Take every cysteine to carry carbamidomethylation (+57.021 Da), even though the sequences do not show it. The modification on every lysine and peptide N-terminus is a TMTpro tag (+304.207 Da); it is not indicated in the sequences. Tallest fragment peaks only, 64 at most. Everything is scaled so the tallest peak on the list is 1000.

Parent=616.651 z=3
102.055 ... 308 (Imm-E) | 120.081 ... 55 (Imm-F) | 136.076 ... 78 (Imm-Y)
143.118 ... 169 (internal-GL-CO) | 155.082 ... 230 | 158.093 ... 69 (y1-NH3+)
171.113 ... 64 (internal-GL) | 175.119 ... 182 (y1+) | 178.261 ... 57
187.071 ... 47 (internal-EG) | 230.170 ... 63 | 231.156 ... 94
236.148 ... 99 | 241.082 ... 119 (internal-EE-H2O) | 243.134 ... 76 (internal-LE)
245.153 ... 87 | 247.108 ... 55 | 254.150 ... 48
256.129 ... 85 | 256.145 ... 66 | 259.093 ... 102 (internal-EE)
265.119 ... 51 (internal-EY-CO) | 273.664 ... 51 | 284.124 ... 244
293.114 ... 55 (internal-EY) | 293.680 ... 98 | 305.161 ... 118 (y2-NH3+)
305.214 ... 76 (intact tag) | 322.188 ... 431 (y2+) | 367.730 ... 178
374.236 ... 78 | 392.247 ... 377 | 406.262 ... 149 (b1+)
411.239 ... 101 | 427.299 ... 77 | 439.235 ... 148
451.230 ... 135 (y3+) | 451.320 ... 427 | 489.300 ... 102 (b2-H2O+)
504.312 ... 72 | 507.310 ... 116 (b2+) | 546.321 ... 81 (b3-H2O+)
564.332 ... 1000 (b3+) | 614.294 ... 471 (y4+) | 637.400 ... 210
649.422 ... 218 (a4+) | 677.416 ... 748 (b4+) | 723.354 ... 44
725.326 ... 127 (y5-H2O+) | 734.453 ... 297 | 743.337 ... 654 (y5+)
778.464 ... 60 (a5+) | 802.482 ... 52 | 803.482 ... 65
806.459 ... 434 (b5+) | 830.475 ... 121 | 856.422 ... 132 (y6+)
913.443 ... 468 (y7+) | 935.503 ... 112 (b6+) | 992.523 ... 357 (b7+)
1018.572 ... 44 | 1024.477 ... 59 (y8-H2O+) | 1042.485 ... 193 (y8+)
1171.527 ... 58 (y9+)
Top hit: TTGLEEGIEYEFR (99%)
Modified residues: only the fixed ones
Monoisotopic mass: 1846.9273 Da
Cleavages seen: 12 of 12
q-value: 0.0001
Source protein: Titin (Ttn, A2ASS6)
Species: Mus musculus

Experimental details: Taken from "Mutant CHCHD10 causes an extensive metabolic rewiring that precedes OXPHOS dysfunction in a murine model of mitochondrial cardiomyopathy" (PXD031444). Taxonomy: Mus musculus. Digestion was done with trypsin. The fragmentation method was HCD, and the measurements were made on Orbitrap Fusion Lumos.